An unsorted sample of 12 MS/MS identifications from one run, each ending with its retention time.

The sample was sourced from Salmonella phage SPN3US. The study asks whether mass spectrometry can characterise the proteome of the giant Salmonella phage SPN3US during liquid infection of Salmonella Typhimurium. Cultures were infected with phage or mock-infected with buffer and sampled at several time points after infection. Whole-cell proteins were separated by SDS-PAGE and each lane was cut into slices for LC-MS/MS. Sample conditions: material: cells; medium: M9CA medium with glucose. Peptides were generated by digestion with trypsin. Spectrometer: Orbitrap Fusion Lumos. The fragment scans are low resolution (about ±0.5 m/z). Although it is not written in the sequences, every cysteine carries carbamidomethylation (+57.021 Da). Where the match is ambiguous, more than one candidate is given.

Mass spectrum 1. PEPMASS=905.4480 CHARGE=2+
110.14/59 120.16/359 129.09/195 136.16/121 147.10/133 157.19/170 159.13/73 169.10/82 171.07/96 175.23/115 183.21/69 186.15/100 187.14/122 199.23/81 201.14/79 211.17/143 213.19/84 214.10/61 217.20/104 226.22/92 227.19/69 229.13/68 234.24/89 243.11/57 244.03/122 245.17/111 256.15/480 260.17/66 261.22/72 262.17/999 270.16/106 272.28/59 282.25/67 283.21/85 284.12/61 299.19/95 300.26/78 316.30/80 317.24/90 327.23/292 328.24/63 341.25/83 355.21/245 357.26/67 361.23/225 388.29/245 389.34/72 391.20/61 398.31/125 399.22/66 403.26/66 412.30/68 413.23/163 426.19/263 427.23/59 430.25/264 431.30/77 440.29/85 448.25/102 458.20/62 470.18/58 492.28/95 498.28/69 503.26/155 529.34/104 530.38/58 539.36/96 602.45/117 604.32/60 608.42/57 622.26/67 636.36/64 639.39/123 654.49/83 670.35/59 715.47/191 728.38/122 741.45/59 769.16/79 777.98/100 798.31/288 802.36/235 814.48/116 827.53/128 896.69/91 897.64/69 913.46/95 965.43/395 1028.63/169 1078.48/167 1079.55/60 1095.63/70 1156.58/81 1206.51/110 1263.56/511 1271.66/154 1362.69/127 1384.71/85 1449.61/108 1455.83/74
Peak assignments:
ion	m/z
y2 or b2	262.17
y10	1263.56
y7	965.43
b4-H2O	430.25
y6	802.36
b3	361.23
y1-H2O	157.19
y8	1078.48
b8-H2O	827.53
y11	1362.69
y5	639.39
b2-H2O	244.03
immonium Y	136.16
y1	175.23
y9	1206.51
y12	1449.61
b5-H2O	529.34
b4	448.25
y4	492.28
p-H2O++	896.69
a2	234.24
y5-NH3	622.26
y3	391.20
y8 isotope	1079.55
b6	604.32
Assignment: FNVSVGQIYYFTESR [98%]
Elution time: 90.2 minutes

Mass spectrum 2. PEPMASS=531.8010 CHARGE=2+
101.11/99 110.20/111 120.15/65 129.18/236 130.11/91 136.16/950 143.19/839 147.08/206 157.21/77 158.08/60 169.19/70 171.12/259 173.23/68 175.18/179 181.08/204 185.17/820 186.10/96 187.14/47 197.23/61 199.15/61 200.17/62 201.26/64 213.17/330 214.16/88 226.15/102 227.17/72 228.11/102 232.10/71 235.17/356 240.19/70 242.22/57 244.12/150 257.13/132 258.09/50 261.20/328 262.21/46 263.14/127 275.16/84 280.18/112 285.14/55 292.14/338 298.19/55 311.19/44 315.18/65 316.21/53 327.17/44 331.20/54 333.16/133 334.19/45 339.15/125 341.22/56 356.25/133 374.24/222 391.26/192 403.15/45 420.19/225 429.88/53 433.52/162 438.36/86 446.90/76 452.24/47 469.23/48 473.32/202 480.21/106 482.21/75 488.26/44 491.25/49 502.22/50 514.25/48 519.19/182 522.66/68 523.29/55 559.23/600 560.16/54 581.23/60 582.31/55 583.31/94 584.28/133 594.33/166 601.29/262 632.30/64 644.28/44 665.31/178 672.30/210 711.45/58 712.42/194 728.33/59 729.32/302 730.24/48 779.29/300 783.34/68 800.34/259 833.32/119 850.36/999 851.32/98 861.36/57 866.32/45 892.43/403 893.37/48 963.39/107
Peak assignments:
ion	m/z
immonium Y	136.16
a2	143.19
y7	892.43
y2	261.20
y6	729.32
y5	601.29
b2	171.12
y1-H2O	129.18
y3	374.24
b6-NH3	672.30
y1	147.08
y4	473.32
y6-NH3	712.42
y2-NH3	244.12
y3-H2O	356.25
y5-NH3	584.28
y7 isotope	893.37
y6 isotope	730.24
b3	334.19
Assignment: AVYQQVINK [99%]
Elution time: 36.4 minutes

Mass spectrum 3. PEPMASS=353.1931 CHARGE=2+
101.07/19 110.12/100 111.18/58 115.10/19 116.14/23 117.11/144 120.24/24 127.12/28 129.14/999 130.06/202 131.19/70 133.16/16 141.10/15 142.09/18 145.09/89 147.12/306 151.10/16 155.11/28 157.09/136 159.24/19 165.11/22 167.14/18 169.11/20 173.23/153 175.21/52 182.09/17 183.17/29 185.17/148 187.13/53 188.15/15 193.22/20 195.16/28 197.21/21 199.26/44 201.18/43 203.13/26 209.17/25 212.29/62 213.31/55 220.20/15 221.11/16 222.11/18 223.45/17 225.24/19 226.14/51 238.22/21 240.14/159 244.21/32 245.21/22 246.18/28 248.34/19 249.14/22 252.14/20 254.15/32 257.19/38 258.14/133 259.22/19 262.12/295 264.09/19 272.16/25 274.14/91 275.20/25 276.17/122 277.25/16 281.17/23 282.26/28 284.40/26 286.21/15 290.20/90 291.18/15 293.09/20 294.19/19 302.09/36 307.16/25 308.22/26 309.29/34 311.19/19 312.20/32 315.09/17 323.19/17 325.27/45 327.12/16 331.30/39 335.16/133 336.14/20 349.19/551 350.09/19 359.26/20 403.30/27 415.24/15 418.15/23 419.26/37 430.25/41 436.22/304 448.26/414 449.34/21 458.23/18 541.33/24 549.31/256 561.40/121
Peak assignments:
ion	m/z
y1-H2O	129.14
y3	349.19
y4	448.26
y1	147.12
y2	262.12
b3-H2O	240.14
a2	117.11
b3	258.14
y5	561.40
b2	145.09
y4-H2O	430.25
b2-H2O	127.12
b6-H2O	541.33
y4 isotope	449.34
y3 isotope	350.09
Assignment: GSLVSDK [99%]
Elution time: 33.7 minutes

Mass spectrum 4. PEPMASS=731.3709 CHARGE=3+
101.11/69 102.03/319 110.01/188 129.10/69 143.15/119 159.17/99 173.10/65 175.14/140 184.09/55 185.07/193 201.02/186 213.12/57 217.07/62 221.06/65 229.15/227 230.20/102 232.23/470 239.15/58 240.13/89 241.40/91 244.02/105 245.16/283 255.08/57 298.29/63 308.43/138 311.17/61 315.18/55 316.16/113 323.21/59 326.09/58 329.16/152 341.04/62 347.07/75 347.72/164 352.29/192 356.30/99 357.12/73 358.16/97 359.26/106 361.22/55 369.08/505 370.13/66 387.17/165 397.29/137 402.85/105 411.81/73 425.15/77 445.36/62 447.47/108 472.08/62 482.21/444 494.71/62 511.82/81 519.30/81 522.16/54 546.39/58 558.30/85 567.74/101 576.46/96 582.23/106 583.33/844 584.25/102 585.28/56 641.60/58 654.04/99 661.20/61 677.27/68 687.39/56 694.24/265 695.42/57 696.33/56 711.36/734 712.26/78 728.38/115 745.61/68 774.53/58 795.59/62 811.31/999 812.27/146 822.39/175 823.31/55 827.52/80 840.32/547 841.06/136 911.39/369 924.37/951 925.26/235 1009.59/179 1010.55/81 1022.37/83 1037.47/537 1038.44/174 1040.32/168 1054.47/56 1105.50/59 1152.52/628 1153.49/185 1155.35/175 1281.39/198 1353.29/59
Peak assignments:
ion	m/z
b7	811.31
b8	924.37
y5	583.33
y6	711.36
b10	1152.52
y7	840.32
b9	1037.47
y3	369.08
y2	232.23
y4	482.21
y8	911.39
y6-NH3 or y18+++	694.24
b8 isotope	925.26
y3++ or a2	185.07
immonium H	110.01
b10 isotope	1153.49
b18++	1009.59
y10	1155.35
y7-H2O	822.39
b9 isotope	1038.44
b7 isotope	812.27
y1	175.14
y5 isotope	584.25
b10-H2O++	567.74
y6++	356.30
b9++	519.30
y9-H2O++	511.82
y6 isotope	712.26
b4	425.15
y3 isotope	370.13
b3	326.09
b6	696.33
Assignment: (pyro)-QTLVRDDLLDEAEQTLHGR [99%]
Elution time: 88.3 minutes

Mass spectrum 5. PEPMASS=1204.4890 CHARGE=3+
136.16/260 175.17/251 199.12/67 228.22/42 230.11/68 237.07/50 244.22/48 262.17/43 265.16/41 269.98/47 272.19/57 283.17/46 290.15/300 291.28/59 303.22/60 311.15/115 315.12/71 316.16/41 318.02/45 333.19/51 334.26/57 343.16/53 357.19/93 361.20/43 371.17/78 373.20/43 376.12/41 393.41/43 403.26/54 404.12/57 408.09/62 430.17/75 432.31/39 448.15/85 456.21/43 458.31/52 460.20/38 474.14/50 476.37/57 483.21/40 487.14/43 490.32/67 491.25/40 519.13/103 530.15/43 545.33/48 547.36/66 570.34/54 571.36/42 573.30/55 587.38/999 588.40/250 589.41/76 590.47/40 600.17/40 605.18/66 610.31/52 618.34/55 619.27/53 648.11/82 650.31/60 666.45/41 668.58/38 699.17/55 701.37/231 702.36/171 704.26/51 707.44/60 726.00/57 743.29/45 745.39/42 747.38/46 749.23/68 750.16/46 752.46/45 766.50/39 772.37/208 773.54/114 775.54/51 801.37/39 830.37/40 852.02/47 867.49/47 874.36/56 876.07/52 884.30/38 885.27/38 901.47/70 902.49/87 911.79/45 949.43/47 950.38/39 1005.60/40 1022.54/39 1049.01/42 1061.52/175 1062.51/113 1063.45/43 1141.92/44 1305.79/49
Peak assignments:
ion	m/z
y5	587.38
y2	290.15
immonium Y	136.16
y1	175.17
y5 isotope	588.40
y6	701.37
y7	772.37
y9	1061.52
y7 isotope	773.54
y9 isotope	1062.51
a4 or b8++	448.15
y8	901.47
y4	490.32
b5	547.36
y2-H2O	272.19
b6	618.34
y3	403.26
y5-NH3	570.34
b7	747.38
Assignment: VDTCAAEFATDTAYM(ox)YSTYEDECEANPSIDR [99%]
Elution time: 81.7 minutes

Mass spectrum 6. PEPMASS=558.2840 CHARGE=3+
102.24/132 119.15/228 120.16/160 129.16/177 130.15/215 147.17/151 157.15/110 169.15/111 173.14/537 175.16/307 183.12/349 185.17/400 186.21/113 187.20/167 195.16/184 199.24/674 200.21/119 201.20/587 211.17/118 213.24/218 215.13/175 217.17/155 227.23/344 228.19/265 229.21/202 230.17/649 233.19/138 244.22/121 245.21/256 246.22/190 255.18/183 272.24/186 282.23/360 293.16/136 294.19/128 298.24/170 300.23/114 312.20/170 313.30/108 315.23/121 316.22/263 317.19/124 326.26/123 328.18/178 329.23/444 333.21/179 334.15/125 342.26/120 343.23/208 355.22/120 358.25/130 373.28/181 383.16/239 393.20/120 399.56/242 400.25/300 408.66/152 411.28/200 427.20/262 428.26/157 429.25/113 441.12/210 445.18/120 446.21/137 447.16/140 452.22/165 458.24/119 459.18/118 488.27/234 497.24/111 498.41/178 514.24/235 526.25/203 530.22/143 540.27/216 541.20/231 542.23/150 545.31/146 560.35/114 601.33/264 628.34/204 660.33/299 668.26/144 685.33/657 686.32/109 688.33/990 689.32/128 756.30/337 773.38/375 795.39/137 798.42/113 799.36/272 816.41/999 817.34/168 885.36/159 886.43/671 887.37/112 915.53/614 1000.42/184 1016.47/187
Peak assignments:
ion	m/z
a2	199.24
y7	685.33
y3	329.23
b2	227.23
y8	756.30
y1	175.16
y4	400.25
y5 or b10-H2O++	514.24
y6	628.34
b4-H2O	411.28
y2	272.24
y10	1000.42
y2-NH3	255.18
b3	328.18
y3-NH3	312.20
y9	885.36
a3	300.23
b5	560.35
y5-NH3	497.24
y1-H2O	157.15
y7 isotope	686.32
Assignment: LITTMLDEAGNNAGPR [99%]
Elution time: 59.4 minutes

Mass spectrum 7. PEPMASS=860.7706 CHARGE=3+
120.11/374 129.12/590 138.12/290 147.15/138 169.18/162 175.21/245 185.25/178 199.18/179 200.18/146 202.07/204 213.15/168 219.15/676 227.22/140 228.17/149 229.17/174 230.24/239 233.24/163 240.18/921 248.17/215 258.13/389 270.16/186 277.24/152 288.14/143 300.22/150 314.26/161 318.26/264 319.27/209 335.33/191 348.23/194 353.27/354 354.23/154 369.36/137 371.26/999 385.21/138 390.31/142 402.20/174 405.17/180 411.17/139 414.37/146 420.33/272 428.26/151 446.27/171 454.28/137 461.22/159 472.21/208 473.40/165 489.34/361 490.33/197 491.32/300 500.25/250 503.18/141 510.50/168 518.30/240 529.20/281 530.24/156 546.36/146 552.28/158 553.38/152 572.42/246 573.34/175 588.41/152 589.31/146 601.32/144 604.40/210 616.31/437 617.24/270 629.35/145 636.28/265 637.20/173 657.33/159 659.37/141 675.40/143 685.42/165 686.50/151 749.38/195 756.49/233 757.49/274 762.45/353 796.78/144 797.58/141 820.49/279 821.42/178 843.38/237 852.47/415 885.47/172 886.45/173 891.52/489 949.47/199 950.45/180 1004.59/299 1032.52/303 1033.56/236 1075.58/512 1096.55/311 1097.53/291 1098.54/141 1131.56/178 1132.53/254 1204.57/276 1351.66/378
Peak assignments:
ion	m/z
b2	219.15
b6	616.31
immonium F	120.11
y4	489.34
y9	1096.55
y7	820.49
y5	636.28
b3	318.26
y1	175.21
y8	949.47
y6	749.38
y7 isotope	821.42
y3	402.20
b4	446.27
b4-H2O	428.26
b3-H2O	300.22
y2	288.14
b5	503.18
Assignment: AM(ox)VQGITQNNAQIVFEALM(ox)SNLR [99%]
Elution time: 100.0 minutes

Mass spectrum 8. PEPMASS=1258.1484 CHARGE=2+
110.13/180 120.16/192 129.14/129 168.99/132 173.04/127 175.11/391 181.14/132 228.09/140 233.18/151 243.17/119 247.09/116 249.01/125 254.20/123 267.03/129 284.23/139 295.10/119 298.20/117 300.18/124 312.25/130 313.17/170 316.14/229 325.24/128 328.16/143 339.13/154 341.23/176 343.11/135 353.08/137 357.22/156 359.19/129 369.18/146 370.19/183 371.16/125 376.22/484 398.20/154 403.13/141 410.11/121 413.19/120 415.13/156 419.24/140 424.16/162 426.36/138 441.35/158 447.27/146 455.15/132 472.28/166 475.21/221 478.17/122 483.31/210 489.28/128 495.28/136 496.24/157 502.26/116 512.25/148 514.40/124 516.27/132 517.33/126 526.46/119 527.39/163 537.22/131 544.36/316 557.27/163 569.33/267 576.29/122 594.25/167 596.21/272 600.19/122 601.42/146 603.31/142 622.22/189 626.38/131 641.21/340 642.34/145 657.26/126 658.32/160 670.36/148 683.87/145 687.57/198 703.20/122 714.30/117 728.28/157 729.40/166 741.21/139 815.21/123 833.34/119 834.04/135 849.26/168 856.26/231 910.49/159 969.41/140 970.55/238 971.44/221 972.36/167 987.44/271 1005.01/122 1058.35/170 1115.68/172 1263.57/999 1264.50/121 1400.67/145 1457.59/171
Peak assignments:
ion	m/z
y11	1263.57
b3	376.22
y1	175.11
y5	544.36
b8	987.44
y8	856.26
b4	475.21
b5	622.22
immonium H	110.13
y3-H2O	341.23
b10	1115.68
y13	1457.59
b9	1058.35
a5	594.25
y13++	729.40
y7	728.28
a2	233.18
a4	447.27
y12	1400.67
y2-H2O	228.09
b8-H2O	969.41
y3	359.19
y6	657.26
y11 isotope	1264.50
b2-H2O	243.17
Assignment: FLDVFIDHAGHPFYQALGQLAR [99%]
Elution time: 96.3 minutes

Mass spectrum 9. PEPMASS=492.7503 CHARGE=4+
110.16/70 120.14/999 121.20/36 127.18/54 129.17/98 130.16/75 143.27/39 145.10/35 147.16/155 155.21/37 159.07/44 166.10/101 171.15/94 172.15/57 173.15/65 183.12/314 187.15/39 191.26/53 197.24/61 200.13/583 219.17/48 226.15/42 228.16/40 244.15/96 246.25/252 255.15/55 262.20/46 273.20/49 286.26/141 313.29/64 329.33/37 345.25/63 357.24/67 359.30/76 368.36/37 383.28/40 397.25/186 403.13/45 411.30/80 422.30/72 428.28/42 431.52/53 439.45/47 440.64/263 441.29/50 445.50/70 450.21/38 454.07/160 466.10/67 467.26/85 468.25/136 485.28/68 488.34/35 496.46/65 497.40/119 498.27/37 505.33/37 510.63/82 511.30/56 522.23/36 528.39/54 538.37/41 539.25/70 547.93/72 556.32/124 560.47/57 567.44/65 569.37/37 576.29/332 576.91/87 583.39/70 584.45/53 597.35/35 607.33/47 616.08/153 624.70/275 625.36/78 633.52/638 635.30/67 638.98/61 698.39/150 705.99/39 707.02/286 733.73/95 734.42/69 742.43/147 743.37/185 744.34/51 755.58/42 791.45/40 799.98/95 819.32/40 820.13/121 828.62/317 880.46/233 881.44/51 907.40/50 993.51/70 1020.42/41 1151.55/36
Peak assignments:
ion	m/z
immonium F	120.14
y11++	633.52
b2	200.13
y10++	576.29
y15++	828.62
b2-NH3	183.12
y12++	707.02
y2	246.25
y7	880.46
y6	743.37
y1	147.16
y13++	742.43
b5-NH3	468.25
b6	556.32
y8++	497.40
y1-H2O	129.17
y14++	799.98
b5-H2O	467.26
y3	359.30
y9++	547.93
immonium H	110.16
y5	583.39
y8	993.51
b5	485.28
y4	496.46
b3	313.29
y6 isotope	744.34
y7 isotope	881.44
y2-H2O	228.16
y10	1151.55
Assignment: AQLGDAFNGTIHCSHIVK [99%]
Elution time: 64.8 minutes

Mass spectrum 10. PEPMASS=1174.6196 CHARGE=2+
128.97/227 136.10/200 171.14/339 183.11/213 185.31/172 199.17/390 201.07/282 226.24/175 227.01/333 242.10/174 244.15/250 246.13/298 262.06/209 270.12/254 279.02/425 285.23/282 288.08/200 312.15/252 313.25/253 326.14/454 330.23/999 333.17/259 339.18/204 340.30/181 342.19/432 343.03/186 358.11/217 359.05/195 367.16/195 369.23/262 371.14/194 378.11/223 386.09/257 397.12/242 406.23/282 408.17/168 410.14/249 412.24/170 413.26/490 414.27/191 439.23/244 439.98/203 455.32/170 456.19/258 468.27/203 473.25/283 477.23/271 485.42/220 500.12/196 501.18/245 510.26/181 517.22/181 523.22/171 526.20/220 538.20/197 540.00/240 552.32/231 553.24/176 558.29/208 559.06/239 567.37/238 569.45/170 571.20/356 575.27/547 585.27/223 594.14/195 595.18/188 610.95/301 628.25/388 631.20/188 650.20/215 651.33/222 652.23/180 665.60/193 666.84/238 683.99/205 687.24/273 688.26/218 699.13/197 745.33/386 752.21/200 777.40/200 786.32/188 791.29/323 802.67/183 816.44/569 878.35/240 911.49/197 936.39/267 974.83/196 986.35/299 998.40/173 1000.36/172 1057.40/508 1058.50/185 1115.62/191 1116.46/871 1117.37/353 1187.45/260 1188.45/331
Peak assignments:
ion	m/z
b3	330.23
y8	816.44
y5	575.27
y11	1057.40
b2	199.17
y7	745.33
a2	171.14
y12	1188.45
y2	246.13
b6	687.24
b4	477.23
b3-H2O	312.15
y1-H2O	128.97
y13++	651.33
y5-NH3	558.29
y9-H2O	911.49
y11 isotope	1058.50
y10	1000.36
Assignment: VVMM(ox)PLDASSLMGAIAGISELVK [90%] or VVMMPLDASSLM(ox)GAIAGISELVK [10%]
Elution time: 126.9 minutes

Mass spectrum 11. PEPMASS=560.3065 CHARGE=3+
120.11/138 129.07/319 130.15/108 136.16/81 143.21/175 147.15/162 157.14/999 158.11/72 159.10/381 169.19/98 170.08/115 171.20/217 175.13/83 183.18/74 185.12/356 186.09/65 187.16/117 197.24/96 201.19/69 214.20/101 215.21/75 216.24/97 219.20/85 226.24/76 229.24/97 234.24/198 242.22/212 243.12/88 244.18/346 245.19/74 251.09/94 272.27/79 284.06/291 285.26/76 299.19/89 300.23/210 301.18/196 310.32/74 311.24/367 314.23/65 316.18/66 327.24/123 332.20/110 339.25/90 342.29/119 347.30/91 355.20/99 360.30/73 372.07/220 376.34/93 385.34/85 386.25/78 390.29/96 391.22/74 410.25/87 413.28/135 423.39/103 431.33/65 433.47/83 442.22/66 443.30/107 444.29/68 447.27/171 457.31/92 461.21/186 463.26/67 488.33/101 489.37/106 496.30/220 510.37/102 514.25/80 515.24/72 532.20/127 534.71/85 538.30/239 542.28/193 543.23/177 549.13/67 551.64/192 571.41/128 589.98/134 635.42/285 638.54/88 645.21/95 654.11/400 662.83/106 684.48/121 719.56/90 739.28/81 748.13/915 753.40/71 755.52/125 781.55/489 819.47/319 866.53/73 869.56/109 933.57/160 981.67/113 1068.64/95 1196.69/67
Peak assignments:
ion	m/z
a2	157.14
y13++	748.13
y11-H2O++	654.11
b2	185.12
y1-H2O	129.07
b3	242.22
y2	234.24
y1	147.15
y8	981.67
y11++	662.83
y4	510.37
a3	214.20
b4	355.20
y2-H2O	216.24
y9	1068.64
y3	347.30
y12++	719.56
y5	638.54
y9++	534.71
immonium Y	136.16
y7	866.53
y6	753.40
y10	1196.69
Assignment: ALGLQQSDIDKYISK [99%]
Elution time: 72.3 minutes

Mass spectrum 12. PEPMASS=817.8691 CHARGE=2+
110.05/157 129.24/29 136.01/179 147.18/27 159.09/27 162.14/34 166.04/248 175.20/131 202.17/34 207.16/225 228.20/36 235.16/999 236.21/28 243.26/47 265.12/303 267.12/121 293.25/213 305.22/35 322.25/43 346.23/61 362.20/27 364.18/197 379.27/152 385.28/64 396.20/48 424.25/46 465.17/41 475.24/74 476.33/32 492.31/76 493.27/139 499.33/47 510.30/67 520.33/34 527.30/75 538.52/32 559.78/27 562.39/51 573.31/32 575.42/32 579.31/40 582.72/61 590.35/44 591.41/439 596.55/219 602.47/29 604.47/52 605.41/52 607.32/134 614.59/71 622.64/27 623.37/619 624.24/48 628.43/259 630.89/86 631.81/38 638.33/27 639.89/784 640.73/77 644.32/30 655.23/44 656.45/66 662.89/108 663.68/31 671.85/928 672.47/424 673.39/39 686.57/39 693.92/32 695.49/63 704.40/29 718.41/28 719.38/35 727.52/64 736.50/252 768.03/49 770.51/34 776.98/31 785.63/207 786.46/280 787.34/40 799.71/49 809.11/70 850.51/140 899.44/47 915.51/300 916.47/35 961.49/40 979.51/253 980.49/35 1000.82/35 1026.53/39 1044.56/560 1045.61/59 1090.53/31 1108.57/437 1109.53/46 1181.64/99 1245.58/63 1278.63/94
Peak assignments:
ion	m/z
y11++	671.85
y10++	623.37
y9	1108.57
a2	265.12
a5	628.43
y8	979.51
y6	736.50
b2	293.25
immonium H	110.05
y3	379.27
y7	850.51
y1	175.20
y11-H2O++	662.89
y4	492.31
b4	527.30
b5	656.45
y10	1245.58
a4	499.33
b7	899.44
y9 isotope	1109.53
y2	322.25
y8-H2O	961.49
y6-NH3	719.38
y8 isotope	980.49
y2-NH3	305.22
y9-H2O	1090.53
y6-H2O	718.41
b5-H2O	638.33
Assignment: YEPHEENPM(ox)LGFR [99%]
Elution time: 54.1 minutes